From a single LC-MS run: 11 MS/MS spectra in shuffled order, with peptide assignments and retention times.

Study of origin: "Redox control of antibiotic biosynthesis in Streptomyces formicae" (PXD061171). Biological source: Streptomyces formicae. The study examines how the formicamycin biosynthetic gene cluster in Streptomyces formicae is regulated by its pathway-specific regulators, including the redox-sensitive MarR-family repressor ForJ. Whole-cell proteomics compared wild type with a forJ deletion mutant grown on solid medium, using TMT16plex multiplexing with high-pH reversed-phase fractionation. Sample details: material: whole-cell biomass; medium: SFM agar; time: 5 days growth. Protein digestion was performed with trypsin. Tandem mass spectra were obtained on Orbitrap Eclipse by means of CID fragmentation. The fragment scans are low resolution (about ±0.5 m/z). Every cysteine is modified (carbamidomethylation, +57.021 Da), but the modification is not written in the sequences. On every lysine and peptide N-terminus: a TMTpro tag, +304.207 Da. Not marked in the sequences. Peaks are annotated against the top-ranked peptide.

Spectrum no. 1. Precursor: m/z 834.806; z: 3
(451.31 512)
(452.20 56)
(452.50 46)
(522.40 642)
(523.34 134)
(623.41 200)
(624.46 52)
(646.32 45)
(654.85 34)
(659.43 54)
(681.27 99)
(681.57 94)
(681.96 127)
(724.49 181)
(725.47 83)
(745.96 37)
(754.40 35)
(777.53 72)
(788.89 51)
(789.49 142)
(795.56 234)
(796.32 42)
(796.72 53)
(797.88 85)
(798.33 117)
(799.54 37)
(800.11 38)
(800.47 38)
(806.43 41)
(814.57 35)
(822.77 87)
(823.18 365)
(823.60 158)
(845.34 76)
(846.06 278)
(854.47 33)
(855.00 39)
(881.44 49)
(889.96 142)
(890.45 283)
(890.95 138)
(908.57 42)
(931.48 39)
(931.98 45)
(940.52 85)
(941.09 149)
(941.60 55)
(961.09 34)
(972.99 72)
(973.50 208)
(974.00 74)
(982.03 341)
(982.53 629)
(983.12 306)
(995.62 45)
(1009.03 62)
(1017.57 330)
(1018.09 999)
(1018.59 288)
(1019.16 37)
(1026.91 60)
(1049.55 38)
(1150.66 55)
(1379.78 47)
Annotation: y2 at 522.40; y1 at 451.31; b17-H2O²⁺ at 982.03; b18-H2O²⁺ at 1017.57; y5 at 795.56; y3 at 623.41; y4 at 724.49; b15²⁺ at 889.96; y2 iso1 at 523.34; b13²⁺ at 798.33; b11-H2O²⁺ at 681.57; b16²⁺ at 940.52; y4 iso1 at 725.47; y5-H2O at 777.53; y1 iso1 at 452.20; b8 at 1150.66; b4 at 659.43; y3 iso1 at 624.46; b11 at 1379.78; y7 at 995.62; y6 at 908.57; b5 at 806.43; b16-H2O²⁺ at 931.48; b7 at 1049.55; b12²⁺ at 754.40; b10²⁺ at 654.85; b14²⁺ at 854.47
Top candidate: AVALFNETGTAQSIATTAK
Estimated probability: 0.99
Eluted at 81.8 min

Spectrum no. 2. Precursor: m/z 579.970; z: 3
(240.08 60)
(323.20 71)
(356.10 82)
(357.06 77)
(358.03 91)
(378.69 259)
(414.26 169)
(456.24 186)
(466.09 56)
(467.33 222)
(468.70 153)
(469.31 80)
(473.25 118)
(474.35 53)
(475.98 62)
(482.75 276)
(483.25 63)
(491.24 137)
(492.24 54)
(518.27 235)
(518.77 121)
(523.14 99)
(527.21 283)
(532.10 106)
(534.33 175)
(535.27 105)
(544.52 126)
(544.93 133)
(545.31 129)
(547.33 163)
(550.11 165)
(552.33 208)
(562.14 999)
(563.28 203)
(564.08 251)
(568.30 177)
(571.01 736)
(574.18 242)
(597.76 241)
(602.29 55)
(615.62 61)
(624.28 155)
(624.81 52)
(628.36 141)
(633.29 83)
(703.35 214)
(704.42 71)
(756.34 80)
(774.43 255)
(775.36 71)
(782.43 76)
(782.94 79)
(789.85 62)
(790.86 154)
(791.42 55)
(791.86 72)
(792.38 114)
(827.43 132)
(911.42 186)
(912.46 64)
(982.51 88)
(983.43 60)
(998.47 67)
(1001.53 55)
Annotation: b6²⁺ or y9-H2O²⁺ at 482.75; b4²⁺ or y7-H2O²⁺ at 378.69; y7 at 774.43; prec-H2O³⁺ at 574.18; b7²⁺ at 518.27; y6 at 703.35; y8²⁺ or y4-NH3 at 456.24; y8 at 911.42; b5²⁺ at 414.26; y11²⁺ or b9-H2O²⁺ at 624.28; b3 at 628.36; b2 at 491.24; b5 at 827.43; y4 at 473.25; y9 at 982.51; b9²⁺ at 633.29; b4 at 756.34; b12²⁺ at 782.43; y7 iso1 at 775.36; y6 iso1 at 704.42; y8 iso1 at 912.46; y9 iso1 at 983.43; y5 at 602.29; b2 iso1 at 492.24
Top candidate: GEHQAHATEQAVR
Estimated probability: 0.99
Eluted at 24.8 min

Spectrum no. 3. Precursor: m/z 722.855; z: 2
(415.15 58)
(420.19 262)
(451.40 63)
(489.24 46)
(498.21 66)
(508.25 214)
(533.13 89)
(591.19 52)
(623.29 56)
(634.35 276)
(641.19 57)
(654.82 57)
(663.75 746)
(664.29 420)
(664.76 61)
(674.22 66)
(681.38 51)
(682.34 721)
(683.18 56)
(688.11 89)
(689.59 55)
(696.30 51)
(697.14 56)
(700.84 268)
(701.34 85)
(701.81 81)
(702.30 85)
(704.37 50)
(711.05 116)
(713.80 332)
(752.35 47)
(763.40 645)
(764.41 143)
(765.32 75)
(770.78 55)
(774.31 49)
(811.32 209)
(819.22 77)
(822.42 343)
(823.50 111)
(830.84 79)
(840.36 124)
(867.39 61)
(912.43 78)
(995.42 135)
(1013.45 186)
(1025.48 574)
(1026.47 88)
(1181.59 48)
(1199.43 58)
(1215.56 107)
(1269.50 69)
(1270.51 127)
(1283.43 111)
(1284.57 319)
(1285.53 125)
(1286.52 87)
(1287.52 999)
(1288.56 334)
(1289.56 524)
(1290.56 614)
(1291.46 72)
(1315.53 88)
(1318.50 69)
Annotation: b3 at 682.34; y6 at 763.40; y8 at 1025.48; b3-H2O at 664.29; prec-H2O²⁺ at 713.80; y5 at 634.35; b1 at 420.19; b4 at 811.32; b6 at 1013.45; y6 iso1 at 764.41; b6-H2O at 995.42; b8 at 1270.51; y4 at 533.13; y8 iso1 at 1026.47; b5 at 912.43; y3-NH3 at 415.15; b7 at 1199.43; b3 iso1 at 683.18; b7-H2O at 1181.59
Top candidate: DFDETTWAR
Estimated probability: 0.99
Eluted at 63.0 min

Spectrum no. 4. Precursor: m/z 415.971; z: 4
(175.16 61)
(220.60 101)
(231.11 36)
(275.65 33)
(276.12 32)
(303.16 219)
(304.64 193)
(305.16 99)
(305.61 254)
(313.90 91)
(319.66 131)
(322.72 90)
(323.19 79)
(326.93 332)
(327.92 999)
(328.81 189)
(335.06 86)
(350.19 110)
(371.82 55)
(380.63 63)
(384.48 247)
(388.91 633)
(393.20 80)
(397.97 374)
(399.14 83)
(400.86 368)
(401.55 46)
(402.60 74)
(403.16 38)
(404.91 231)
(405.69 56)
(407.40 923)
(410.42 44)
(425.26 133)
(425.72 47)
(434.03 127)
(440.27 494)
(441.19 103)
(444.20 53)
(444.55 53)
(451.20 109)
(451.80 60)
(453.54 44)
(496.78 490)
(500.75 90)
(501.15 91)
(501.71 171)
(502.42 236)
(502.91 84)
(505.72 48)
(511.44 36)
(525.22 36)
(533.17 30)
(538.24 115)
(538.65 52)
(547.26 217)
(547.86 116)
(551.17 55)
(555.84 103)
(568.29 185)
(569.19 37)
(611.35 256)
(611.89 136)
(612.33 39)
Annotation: y3 at 440.27; b6²⁺ at 496.78; y10³⁺ at 400.86; b8²⁺ at 611.35; y2 at 303.16; b7²⁺ at 547.26; y4 at 568.29; y3 iso1 at 441.19; y8²⁺ at 500.75; y1 at 175.16; y4 iso1 at 569.19
Top candidate: RVTGNCTQHQR
Estimated probability: 0.99
Eluted at 21.9 min

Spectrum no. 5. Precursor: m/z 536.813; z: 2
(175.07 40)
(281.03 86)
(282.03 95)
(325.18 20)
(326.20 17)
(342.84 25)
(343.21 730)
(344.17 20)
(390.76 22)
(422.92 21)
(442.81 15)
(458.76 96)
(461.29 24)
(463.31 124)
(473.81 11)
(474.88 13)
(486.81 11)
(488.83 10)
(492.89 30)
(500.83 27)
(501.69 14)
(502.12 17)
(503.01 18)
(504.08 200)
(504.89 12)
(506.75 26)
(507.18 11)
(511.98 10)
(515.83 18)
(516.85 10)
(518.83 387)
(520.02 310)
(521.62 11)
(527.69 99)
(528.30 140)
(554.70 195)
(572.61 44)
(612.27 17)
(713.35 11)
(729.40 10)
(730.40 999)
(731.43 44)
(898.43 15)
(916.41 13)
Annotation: b4 at 730.40; y3 at 343.21; prec-H2O²⁺ at 527.69; b4 iso1 at 731.43; y1 at 175.07; b1 at 461.29; y3-H2O at 325.18
Top candidate: RPGDPAR
Estimated probability: 0.90
Eluted at 25.4 min

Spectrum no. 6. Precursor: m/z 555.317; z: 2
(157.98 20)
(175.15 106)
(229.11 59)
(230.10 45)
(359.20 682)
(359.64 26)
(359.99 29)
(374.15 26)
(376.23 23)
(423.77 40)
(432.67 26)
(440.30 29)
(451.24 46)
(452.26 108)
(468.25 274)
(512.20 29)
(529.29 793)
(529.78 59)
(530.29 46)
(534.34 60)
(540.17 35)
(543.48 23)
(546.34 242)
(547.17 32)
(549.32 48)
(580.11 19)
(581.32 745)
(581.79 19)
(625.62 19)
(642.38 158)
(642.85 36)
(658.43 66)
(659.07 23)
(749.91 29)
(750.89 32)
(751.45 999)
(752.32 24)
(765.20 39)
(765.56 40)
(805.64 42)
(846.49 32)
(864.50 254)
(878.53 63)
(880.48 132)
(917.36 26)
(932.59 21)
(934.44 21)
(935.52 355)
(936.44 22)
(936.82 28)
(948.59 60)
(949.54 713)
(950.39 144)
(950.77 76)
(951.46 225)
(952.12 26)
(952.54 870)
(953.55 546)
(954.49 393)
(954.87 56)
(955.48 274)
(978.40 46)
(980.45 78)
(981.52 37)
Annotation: y5 at 529.29; b2 at 581.32; b6 at 935.52; b5 at 864.50; prec-H2O²⁺ at 546.34; b1 at 452.26; y1 at 175.15; y6 at 658.43; y2-NH3 at 229.11; b5-H2O at 846.49; y5-NH3 at 512.20; b6 iso1 at 936.44
Top candidate: FEPSVAR
Estimated probability: 0.99
Eluted at 55.0 min

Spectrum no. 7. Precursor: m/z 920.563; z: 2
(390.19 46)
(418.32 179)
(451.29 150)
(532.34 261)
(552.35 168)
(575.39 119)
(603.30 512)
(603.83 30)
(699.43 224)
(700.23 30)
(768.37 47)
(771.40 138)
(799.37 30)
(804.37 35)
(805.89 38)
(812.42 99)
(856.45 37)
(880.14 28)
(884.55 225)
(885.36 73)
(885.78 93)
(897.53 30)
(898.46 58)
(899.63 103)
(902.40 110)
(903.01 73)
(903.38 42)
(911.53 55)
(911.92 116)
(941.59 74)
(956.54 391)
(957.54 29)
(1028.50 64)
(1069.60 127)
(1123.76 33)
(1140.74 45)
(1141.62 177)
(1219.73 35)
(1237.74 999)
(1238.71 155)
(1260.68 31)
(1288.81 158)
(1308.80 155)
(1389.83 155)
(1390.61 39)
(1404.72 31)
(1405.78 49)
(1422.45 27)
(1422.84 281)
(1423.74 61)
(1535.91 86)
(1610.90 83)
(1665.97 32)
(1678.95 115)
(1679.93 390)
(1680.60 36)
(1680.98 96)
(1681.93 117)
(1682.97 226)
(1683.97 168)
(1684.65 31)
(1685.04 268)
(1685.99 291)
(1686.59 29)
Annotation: y9 at 1237.74; b3 at 603.30; y6 at 956.54; y11 at 1422.84; b2 at 532.34; b6 at 884.55; y3 at 699.43; b1 at 418.32; b9 at 1141.62; y2 at 552.35; b10 at 1288.81; b11 at 1389.83; y10 at 1308.80; y9 iso1 at 1238.71; y1 at 451.29; b5 at 771.40; y7 at 1069.60; a3 at 575.39; y5 at 899.63; y4 at 812.42; b7 at 941.59; b6 iso1 at 885.36; b8 at 1028.50; y11 iso1 at 1423.74; prec-H2O²⁺ at 911.53; y11-NH3 at 1405.78; a1 at 390.19; y8 at 1140.74; y9-H2O at 1219.73; a10 at 1260.68; y11-H2O at 1404.72; y6 iso1 at 957.54
Top candidate: LNAPALGSLFTK
Estimated probability: 0.99
Eluted at 93.3 min

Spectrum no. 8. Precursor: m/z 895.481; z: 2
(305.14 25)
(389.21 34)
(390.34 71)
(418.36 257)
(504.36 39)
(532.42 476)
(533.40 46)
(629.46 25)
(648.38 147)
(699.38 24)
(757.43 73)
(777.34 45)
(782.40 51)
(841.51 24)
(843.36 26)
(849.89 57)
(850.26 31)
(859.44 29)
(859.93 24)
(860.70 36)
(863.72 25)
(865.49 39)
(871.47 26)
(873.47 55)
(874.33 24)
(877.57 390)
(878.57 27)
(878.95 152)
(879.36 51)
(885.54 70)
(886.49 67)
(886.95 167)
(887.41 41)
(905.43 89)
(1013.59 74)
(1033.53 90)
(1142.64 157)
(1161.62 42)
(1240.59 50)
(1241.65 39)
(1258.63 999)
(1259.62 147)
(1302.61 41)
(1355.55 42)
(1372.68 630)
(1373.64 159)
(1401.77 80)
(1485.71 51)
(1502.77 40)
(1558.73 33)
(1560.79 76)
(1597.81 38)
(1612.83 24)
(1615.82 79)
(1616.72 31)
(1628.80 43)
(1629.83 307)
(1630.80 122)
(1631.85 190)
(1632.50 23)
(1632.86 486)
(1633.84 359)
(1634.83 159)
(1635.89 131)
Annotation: y10 at 1258.63; y11 at 1372.68; b2 at 532.42; b1 at 418.36; y11 iso1 at 1373.64; b7 at 1142.64; y5 at 648.38; y10 iso1 at 1259.62; y8 at 1033.53; y7 at 905.43; b9 at 1401.77; b11 at 1615.82; b6 at 1013.59; b4 at 757.43; a1 at 390.34; b5 at 885.54; b10-NH3 at 1485.71; y10-H2O at 1240.59; b2 iso1 at 533.40; y6 at 777.34; y9 at 1161.62; b8 at 1302.61; b10 at 1502.77; a2 at 504.36; b11-H2O at 1597.81; b11 iso1 at 1616.72; b3 at 629.46
Top candidate: LNPQQQECVTLR
Estimated probability: 0.99
Eluted at 58.1 min

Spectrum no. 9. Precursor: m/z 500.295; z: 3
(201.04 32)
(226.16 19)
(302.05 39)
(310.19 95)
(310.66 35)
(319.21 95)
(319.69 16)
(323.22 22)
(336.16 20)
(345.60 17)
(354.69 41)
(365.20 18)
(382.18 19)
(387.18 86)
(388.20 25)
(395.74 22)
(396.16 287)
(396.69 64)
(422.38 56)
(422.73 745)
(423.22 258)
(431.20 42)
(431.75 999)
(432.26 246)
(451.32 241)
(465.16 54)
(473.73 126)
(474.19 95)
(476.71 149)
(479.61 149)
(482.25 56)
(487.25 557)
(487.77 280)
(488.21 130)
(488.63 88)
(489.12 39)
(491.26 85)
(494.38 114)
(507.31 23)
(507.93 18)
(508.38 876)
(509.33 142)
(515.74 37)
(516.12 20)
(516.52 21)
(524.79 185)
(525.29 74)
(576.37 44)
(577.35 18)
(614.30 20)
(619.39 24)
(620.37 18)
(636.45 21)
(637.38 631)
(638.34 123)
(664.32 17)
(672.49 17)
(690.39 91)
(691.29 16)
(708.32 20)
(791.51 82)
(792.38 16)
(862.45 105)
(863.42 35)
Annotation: b6²⁺ at 431.75; y2 at 508.38; b6-H2O²⁺ at 422.73; y3 at 637.38; b7-H2O²⁺ at 487.25; b5²⁺ or y5-H2O²⁺ at 396.16; y1 at 451.32; b8²⁺ at 524.79; y2 iso1 at 509.33; y3 iso1 at 638.34; prec-H2O³⁺ at 494.38; b6 at 862.45; y3²⁺ at 319.21; b4 at 690.39; b5-H2O²⁺ at 387.18; y2-NH3 at 491.26; b5 at 791.51; b3 at 576.37; y4²⁺ at 354.69; b8-H2O²⁺ at 515.74; b6 iso1 at 863.42; y3-H2O at 619.39; y4 at 708.32; b3 iso1 at 577.35; b4 iso1 at 691.29; b5 iso1 at 792.38
Top candidate: TGINTAEGK
Estimated probability: 0.99
Eluted at 48.4 min

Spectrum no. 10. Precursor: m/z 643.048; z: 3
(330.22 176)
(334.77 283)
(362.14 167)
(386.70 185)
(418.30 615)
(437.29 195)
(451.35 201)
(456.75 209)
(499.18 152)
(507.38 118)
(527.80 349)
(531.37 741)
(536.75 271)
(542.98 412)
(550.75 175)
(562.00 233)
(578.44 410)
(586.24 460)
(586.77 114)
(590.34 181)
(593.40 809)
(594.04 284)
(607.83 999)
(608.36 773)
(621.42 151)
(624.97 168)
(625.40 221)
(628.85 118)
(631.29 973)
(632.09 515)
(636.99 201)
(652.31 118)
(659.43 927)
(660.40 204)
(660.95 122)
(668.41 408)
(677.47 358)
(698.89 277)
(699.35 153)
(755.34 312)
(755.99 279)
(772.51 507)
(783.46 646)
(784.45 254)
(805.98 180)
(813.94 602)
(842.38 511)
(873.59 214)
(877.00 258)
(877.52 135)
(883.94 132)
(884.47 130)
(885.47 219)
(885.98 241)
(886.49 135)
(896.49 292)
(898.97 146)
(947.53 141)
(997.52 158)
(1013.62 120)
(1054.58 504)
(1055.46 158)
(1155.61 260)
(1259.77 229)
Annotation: b3 at 659.43; y5 or b2 at 531.37; y7 at 783.46; b1 or y4 at 418.30; b4 at 772.51; y10 at 1054.58; y11²⁺ at 578.44; y6 at 668.41; y10²⁺ at 527.80; y14²⁺ or b11²⁺ at 755.34; y8 at 896.49; y6²⁺ at 334.77; y13²⁺ or b10²⁺ at 698.89; y11 at 1155.61; b14²⁺ at 877.00; y7 iso1 at 784.45; b9 at 1259.77; b5 at 873.59; b3 iso1 at 660.40; b12²⁺ at 805.98; y9 at 997.52; y10 iso1 at 1055.46; y9²⁺ at 499.18; b9-H2O²⁺ at 621.42; b7-H2O at 1013.62; b7-H2O²⁺ at 507.38
Top candidate: LLQLTGTLDHLTAAR
Estimated probability: 0.99
Eluted at 91.9 min

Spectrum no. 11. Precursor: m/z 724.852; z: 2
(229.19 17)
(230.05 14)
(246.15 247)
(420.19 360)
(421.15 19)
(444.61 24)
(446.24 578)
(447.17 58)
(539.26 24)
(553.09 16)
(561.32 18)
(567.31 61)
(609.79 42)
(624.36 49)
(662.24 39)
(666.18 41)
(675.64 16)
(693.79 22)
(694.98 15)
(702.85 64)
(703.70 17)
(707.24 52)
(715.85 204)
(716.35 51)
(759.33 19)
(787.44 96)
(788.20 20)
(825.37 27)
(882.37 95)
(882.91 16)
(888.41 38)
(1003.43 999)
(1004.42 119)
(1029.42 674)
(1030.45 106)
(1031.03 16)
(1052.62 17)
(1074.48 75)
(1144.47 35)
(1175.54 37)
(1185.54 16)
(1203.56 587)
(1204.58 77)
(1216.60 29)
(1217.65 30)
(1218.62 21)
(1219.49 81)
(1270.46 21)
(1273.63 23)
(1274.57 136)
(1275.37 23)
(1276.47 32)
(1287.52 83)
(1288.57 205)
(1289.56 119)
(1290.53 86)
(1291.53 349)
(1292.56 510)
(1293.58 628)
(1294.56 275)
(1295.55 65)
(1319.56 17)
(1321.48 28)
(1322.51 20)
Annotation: b6 at 1003.43; y9 at 1029.42; b8 at 1203.56; y4 at 446.24; b1 at 420.19; y2 at 246.15; prec-H2O²⁺ at 715.85; b9 at 1274.57; b6 iso1 at 1004.42; y9 iso1 at 1030.45; b4 at 787.44; y8 at 882.37; b8 iso1 at 1204.58; b7 at 1074.48; b2 at 567.31; y4 iso1 at 447.17; b3 at 624.36; y6 at 662.24; b5 at 888.41; a8 at 1175.54; y7 at 825.37; a2 at 539.26; b9 iso1 at 1275.37; b1 iso1 at 421.15; b8-H2O at 1185.54
Top candidate: DFGYTDAEAR
Estimated probability: 0.99
Eluted at 52.4 min